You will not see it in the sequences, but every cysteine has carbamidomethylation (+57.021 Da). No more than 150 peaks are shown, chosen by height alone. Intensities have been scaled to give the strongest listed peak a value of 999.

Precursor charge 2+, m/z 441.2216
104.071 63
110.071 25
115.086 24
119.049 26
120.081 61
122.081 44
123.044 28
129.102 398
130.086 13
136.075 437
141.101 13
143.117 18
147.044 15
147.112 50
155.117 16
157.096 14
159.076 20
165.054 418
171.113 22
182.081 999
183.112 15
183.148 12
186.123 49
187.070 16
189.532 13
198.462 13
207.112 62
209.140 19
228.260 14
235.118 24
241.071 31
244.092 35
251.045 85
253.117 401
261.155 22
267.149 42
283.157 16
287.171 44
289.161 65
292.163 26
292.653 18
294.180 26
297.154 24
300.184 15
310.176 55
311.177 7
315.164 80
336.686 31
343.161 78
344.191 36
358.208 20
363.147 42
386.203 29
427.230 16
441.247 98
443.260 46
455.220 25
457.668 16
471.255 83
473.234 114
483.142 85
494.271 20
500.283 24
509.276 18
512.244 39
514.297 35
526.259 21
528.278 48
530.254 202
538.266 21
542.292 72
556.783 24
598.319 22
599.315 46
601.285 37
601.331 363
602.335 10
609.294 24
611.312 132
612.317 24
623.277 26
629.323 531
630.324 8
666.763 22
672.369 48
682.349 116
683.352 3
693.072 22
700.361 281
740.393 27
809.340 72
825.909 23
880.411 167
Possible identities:
  TGKGEGVAY (0.99)
Modifications: none; Molecular formula: C38H60N10O14; Precursor mass error: -0.5 ppm; Intensity explained: 63%; Bonds covered: 7 of 8; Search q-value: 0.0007; Measured neutral mass: 880.429 Da; Stretches of unproven order: T1-G2
Matched peaks: y1 at 182.081; b7 at 629.323; Imm-Y at 136.075; y2 at 253.117; int. GV-CO at 129.102; a7 at 601.331; b8 at 700.361; b6 at 530.254; b7-H2O at 611.312; b8-H2O at 682.349; b5 at 473.234; b7++ at 315.164; int. GEGV at 343.161; int. GK at 186.123; a8 at 672.369; b3 at 287.171; b6-H2O at 512.244; b4 at 344.191; int. GEG at 244.092; b5-H2O at 455.220; b7-H2O isotope at 612.317; int. VA at 171.113; b2 at 159.076; int. VA-CO at 143.117; int. GE at 187.070; int. GV at 157.096; a7 isotope at 602.335; b7 isotope at 630.324; b8-H2O isotope at 683.352

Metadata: Sample conditions: organism: Homo sapiens infected with Mycobacterium bovis BCG; strain: THP-1; material: macrophage-like cells (PMA-differentiated); treatment: infection with BCG-GFP; extract: HLA class I-bound peptides (W6/32 immunoprecipitation); fraction: pooled odd HPLC fractions. Sample preparation did not include digestion with a protease. Instrument: Orbitrap Fusion Lumos.